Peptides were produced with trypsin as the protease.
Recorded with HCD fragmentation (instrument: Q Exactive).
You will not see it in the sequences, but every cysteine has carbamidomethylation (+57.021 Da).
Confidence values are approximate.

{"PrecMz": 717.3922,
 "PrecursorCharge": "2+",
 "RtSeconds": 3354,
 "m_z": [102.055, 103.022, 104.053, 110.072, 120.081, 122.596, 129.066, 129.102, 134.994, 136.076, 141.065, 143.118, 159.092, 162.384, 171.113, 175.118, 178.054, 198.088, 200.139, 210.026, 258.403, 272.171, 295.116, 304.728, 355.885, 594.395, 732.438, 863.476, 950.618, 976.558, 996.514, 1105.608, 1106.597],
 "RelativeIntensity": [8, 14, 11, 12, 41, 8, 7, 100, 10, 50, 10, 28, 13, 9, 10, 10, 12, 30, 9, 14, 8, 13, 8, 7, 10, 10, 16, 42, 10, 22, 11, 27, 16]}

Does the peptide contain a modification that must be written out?
No, none.

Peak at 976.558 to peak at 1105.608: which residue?
For a gap of 129.050, the match is glutamate (E), with residue mass 129.043.

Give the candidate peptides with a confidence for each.
- ASGIEIMYLIAPR (0.99)

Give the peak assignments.
| m/z | ion |
|---|---|
| 102.055 | imm(E) |
| 104.053 | imm(M) |
| 136.076 | imm(Y) |
| 141.065 | b2-H2O |
| 175.118 | y1 |
| 198.088 | b3-H2O |
| 272.171 | y2 |
| 732.438 | y6 |
| 863.476 | y7 |
| 976.558 | y8 |
| 1105.608 | y9 |

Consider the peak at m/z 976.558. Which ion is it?
m/z 976.558 is due to y8, that is, the last 8 residues (IMYLIAPR), charge 1+.

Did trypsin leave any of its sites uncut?
Missed cleavages: none.

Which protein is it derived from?
UDP-glucose 4-epimerase (LOC106578183, A0ABM3EIX7), residues 298 to 310.